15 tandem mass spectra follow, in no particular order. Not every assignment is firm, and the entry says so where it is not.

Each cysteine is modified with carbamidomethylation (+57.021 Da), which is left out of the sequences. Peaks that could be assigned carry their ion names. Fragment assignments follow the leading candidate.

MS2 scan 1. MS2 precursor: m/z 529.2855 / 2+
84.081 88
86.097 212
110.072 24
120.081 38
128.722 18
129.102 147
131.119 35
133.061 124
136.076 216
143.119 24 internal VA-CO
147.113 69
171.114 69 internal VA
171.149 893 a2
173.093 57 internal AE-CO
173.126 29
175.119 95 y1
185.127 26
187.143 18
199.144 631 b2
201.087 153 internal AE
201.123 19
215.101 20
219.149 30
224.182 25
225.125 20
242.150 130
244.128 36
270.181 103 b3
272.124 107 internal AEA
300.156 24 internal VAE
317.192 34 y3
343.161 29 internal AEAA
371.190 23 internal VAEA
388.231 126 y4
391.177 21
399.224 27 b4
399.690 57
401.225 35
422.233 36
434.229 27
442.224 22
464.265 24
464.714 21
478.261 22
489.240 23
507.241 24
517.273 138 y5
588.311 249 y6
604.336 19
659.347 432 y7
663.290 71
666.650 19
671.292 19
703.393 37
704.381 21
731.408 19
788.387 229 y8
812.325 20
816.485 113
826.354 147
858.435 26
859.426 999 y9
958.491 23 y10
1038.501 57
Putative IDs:
1) VVAEAAQ[Deamidated]AAAR (0.99)
Molecular formula: C44H76N14O16 | Matched intensity: 67% | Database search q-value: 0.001

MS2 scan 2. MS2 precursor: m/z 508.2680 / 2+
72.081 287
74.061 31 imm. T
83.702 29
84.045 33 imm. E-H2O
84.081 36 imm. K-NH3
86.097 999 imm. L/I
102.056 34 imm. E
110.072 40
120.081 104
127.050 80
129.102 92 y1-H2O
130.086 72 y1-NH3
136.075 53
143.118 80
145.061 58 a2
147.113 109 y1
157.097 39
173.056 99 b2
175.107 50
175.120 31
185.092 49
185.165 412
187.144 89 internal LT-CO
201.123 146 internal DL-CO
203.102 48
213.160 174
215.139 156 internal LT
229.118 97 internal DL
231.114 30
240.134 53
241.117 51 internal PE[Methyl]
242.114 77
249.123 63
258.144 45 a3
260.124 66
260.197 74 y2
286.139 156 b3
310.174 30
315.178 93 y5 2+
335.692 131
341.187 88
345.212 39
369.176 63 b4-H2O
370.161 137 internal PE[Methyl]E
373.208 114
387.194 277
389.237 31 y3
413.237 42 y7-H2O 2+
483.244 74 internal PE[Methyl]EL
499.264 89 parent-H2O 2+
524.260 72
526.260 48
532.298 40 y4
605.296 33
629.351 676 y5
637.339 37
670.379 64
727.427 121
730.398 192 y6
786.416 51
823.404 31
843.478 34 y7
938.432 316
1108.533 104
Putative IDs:
1) GDLTPE[Methyl]ELK (0.80)
2) GDLTPEE[Methyl]LK (0.10)

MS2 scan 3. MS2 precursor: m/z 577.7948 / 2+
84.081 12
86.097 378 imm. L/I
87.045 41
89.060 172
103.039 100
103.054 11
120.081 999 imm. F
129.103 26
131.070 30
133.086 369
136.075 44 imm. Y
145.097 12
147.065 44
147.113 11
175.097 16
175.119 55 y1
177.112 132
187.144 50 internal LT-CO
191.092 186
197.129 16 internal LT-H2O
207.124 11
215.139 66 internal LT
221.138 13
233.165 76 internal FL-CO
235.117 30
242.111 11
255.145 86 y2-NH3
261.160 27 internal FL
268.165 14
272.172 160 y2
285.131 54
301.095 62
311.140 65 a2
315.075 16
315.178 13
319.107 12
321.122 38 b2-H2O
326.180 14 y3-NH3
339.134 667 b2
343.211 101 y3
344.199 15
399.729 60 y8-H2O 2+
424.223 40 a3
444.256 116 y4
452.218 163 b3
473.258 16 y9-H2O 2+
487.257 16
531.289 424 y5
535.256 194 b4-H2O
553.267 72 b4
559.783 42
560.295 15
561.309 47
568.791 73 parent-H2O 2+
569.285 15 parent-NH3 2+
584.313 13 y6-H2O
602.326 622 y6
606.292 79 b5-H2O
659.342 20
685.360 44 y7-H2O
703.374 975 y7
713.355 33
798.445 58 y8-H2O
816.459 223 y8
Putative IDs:
1) [Formyl]-YFLTASTAPR (0.90)
Molecular formula: C53H79N13O16 | Matched intensity: 79% | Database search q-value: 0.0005

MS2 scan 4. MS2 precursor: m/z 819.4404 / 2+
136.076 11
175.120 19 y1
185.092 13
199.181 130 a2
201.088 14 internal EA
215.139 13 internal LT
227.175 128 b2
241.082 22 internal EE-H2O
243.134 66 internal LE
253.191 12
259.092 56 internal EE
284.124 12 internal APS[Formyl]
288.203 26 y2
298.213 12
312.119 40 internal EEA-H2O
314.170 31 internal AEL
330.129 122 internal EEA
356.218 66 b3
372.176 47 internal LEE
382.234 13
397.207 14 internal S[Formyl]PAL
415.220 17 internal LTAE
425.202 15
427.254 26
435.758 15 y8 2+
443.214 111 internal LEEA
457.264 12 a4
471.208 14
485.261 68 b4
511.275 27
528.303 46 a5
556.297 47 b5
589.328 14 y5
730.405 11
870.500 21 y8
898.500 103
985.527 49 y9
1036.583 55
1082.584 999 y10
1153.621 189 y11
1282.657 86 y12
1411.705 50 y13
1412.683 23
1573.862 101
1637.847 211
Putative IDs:
1) LLEEAPS[Formyl]PALTAELR (0.60)
2) LLEEAPSPALT[Formyl]AELR (0.20)

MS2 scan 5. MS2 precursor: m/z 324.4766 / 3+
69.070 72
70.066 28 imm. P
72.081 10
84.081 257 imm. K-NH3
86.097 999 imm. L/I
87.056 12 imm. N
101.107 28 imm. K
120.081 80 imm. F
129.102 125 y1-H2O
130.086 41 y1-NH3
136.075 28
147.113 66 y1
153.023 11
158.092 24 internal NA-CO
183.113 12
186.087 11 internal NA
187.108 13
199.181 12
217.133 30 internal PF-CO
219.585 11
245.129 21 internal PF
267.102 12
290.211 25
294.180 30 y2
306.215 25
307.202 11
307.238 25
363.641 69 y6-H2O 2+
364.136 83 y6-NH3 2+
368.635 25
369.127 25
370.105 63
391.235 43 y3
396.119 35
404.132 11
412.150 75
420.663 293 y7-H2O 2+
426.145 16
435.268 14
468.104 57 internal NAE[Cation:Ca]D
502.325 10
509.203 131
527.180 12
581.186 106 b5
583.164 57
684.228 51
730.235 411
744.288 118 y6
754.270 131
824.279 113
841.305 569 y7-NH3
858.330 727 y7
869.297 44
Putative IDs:
1) INAEDPFK + a calcium ion in place of two protons (+37.947 Da) (site open) (0.90)

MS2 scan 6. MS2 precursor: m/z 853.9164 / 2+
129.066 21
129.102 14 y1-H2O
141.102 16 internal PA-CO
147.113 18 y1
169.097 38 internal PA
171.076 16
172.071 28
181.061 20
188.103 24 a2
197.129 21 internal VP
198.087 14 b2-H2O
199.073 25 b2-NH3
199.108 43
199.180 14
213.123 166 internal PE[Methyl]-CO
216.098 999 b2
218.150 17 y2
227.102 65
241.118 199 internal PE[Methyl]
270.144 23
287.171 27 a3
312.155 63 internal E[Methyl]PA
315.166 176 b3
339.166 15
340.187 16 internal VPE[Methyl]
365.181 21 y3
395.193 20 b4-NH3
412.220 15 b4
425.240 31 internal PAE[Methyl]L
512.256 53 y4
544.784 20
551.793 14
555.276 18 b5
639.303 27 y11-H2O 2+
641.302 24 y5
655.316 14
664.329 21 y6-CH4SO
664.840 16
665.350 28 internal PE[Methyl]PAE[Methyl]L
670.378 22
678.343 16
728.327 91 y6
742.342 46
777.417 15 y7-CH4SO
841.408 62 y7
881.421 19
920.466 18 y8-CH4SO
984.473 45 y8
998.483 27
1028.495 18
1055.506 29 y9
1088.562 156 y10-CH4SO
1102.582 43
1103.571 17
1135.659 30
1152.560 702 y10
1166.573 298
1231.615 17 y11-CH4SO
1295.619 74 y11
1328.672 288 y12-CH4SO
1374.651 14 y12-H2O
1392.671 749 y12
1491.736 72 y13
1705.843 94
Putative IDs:
1) TNVPE[Methyl]PAE[Methyl]LSEFM[Oxidation]AK (0.85)
Molecular formula: C75H119N17O26S | Matched intensity: 83%

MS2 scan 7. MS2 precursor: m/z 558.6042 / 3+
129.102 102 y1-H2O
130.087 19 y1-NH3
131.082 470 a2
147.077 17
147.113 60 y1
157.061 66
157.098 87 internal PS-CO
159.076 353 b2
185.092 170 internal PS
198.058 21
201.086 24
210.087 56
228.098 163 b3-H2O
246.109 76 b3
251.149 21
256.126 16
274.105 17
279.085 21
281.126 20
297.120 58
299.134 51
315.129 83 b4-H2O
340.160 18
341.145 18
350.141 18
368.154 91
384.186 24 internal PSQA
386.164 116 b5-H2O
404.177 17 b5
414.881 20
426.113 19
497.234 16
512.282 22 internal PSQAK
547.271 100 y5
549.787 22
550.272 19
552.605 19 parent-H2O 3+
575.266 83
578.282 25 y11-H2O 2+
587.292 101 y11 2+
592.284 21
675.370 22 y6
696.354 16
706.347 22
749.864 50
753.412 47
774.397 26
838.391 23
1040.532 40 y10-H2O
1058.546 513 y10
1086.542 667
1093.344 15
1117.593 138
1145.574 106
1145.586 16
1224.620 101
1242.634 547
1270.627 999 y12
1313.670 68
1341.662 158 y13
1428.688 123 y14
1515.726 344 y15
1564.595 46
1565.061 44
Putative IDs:
1) SASSAPS[Formyl]PSQAKPSSEK (0.50)
2) SASSAPSPSQAKPS[Formyl]SEK (0.15)
3) SASSAPSPSQAKPSS[Formyl]EK (0.15)
4) SASSAPSPS[Formyl]QAKPSSEK (0.05)

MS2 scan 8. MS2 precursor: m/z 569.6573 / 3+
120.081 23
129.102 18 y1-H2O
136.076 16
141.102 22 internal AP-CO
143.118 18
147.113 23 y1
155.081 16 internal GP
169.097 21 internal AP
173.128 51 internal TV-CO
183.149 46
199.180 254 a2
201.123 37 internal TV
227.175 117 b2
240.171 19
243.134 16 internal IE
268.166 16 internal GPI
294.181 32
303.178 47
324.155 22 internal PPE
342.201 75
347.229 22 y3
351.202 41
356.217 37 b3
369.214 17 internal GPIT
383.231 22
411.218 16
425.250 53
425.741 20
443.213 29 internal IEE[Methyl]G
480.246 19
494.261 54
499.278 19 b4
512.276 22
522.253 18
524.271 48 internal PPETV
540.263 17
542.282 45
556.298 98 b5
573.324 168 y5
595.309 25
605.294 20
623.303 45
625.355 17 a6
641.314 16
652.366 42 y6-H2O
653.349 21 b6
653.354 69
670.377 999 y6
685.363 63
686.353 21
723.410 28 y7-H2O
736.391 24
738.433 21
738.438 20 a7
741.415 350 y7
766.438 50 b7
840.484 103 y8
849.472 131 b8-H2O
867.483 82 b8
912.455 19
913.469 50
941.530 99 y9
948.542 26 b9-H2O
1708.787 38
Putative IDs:
1) IIEE[Methyl]GPITVAPPETVK (0.70)

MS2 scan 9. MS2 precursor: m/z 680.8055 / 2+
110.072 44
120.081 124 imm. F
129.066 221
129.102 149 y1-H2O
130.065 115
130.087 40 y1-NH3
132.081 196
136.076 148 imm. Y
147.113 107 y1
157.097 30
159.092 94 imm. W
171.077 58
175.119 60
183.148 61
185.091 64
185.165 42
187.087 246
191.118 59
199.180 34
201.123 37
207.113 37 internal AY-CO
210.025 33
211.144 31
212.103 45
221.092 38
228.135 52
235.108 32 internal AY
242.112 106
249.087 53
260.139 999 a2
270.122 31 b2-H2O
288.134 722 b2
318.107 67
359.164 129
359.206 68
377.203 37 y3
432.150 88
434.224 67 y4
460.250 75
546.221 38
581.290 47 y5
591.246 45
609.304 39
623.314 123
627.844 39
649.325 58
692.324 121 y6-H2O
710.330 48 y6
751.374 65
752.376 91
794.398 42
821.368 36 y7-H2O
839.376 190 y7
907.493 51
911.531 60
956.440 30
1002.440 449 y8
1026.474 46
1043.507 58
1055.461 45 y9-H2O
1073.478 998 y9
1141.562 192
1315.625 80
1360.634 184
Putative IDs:
1) TWAYET[Formyl]FGTEK (0.90)
Molecular formula: C63H85N13O21 | Matched intensity: 58% | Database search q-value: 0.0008

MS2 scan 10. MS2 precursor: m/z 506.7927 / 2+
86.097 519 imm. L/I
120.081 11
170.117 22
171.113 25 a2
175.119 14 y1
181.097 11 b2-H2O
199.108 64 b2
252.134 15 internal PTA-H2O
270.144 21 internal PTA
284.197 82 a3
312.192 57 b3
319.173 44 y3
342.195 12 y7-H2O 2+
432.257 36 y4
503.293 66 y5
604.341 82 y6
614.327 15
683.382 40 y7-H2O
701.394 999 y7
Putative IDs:
1) [Formyl]-LGLPTAISGR (0.85)
Molecular formula: C44H77N13O14 | Matched intensity: 98% | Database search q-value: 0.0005

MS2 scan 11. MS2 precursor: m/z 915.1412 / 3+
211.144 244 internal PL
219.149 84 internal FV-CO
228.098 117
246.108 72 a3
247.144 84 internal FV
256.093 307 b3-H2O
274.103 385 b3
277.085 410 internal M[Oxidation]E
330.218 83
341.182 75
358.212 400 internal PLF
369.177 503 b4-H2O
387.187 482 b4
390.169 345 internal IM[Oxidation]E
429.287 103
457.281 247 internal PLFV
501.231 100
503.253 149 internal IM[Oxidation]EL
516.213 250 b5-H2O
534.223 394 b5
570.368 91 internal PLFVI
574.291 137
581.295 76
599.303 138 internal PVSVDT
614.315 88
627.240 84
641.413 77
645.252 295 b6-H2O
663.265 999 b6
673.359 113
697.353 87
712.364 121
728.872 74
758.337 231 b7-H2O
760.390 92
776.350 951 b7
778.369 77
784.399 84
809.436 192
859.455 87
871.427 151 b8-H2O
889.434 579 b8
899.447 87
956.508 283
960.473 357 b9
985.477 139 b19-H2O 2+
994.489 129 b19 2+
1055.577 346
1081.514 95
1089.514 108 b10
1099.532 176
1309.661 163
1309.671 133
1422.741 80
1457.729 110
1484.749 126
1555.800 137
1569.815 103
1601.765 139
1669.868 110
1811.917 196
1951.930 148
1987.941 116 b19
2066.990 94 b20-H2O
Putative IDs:
1) [Formyl]-SGTIM[Oxidation]ELLAEDGKPVSVDTPLFVIAP (0.40)

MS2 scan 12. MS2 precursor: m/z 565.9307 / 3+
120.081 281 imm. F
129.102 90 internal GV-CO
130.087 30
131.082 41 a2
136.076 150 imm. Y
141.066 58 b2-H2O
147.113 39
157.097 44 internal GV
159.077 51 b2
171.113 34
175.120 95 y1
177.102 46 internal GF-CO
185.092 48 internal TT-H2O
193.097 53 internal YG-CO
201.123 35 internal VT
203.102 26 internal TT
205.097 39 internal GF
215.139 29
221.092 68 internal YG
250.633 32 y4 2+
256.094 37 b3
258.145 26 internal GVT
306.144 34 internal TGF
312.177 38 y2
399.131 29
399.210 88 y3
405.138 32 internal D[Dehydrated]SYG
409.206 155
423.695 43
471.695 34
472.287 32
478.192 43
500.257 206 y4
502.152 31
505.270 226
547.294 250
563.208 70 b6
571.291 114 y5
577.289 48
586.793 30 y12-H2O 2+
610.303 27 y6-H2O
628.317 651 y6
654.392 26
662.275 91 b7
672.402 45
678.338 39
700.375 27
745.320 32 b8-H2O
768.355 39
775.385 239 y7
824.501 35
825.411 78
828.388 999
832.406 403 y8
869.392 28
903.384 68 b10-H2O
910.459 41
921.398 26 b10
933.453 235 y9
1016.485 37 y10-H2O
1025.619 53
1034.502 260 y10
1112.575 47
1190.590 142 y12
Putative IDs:
1) GTD[Dehydrated]SYGVTTGFGATSHR (0.75)
2) GTDS[Dehydrated]YGVTTGFGATSHR (0.15)

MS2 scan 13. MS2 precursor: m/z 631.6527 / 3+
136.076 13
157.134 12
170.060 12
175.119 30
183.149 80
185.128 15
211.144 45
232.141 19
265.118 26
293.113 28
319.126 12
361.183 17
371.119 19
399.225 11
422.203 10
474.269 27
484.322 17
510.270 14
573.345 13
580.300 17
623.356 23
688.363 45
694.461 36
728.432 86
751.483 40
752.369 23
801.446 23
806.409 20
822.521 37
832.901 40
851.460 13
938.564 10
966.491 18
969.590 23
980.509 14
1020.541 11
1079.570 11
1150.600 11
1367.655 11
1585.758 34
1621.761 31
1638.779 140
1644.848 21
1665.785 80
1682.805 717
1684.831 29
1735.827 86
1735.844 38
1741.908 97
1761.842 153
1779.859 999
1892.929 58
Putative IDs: no reliable match

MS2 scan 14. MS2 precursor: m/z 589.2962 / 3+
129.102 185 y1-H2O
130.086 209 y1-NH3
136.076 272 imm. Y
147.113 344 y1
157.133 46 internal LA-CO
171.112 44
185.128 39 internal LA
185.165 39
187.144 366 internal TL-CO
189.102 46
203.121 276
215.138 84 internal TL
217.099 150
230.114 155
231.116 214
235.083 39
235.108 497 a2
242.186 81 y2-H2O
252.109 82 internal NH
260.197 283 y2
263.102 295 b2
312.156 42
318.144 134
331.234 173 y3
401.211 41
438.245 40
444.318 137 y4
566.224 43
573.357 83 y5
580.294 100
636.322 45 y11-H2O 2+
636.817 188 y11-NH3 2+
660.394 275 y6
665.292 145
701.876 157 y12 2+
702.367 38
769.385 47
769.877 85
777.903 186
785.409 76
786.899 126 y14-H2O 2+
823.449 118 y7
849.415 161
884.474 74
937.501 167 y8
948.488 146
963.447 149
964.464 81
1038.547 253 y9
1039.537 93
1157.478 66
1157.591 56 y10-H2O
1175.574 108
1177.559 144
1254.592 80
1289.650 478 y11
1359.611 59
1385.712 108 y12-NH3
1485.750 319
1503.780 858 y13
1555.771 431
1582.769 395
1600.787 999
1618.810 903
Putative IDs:
1) [Formyl]-FSTLNHTNYSELALK (0.35)
2) FST[Formyl]LNHTNYSELALK (0.35)
3) FS[Formyl]TLNHTNYSELALK (0.15)

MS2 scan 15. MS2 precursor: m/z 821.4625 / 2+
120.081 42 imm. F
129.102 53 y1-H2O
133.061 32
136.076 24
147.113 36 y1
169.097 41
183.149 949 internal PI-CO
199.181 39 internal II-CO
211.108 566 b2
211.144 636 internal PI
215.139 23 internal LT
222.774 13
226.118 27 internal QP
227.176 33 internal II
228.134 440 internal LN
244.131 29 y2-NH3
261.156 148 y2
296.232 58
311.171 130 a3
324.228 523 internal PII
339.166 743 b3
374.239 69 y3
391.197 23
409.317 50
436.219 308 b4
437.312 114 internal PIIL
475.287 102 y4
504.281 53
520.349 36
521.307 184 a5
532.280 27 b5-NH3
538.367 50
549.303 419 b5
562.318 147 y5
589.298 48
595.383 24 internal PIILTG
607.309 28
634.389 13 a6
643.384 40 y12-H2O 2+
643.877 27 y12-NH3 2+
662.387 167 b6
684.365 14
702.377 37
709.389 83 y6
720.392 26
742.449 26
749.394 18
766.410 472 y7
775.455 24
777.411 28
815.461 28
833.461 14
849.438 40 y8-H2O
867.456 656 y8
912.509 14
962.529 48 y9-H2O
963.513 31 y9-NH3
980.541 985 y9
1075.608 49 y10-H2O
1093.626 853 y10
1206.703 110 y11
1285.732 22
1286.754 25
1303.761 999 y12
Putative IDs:
1) LD[Dehydrated]QPIILTGFSTLNK (0.90)
Molecular formula: C76H124N18O22 | Matched intensity: 93% | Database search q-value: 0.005

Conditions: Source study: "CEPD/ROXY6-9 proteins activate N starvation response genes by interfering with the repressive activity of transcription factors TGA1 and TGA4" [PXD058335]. Sample organism: Arabidopsis thaliana. The protease here was trypsin. Instrument used: Q Exactive HF. Fragment peaks have been charge-reduced to 1+ wherever their charge could be determined.